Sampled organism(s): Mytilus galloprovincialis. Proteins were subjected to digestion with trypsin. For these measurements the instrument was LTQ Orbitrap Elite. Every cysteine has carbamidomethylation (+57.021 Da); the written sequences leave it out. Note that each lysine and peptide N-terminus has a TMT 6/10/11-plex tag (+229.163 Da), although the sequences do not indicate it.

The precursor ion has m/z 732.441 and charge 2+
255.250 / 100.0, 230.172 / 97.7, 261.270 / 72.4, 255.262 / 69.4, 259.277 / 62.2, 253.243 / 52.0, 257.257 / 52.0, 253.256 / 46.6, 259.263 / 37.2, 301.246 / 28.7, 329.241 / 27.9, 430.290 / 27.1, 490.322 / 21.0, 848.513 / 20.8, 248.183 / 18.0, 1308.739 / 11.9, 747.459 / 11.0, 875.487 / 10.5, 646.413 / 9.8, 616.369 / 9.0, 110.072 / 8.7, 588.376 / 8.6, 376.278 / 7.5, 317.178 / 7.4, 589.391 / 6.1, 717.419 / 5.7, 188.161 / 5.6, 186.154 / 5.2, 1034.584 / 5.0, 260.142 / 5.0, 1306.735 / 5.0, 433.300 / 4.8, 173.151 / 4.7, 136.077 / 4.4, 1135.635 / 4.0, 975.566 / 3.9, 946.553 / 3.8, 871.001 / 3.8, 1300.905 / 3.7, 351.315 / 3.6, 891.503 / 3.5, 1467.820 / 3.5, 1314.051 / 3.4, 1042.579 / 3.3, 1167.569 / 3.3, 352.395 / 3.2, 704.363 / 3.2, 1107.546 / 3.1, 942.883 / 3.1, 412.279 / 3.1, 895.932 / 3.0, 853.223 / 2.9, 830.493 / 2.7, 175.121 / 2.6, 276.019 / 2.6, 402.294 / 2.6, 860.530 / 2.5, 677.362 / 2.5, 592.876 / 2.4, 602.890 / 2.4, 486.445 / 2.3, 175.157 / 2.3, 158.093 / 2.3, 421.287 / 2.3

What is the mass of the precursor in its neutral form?
First m/z − 1.00728, then × 2: 1462.867 Da.

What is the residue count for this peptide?
Number of residues: 10.

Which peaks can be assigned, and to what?
mz,ion
230.172,intact tag
301.246,a1
329.241,b1
376.278,y1
402.294,a2
412.279,b2-H2O
430.290,b2
433.300,y2
490.322,y3
588.376,a3
589.391,y4
616.369,b3
646.413,y5
717.419,b4
747.459,y6
830.493,y7-H2O
848.513,y7
875.487,b6
1034.584,y8
1135.635,y9

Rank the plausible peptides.
VTWTTGVGGK (prob. 0.99)

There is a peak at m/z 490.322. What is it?
The peak at m/z 490.322 belongs to y3, i.e. the last 3 residues (GGK), charge 1+.

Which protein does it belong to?
alpha-L-fucosidase (MGAL_10B029618, A0A8B6HNI4), residues 181 to 190.

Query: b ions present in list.
b1, b2, b3, b4 and b6.

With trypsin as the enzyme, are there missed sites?
None were missed.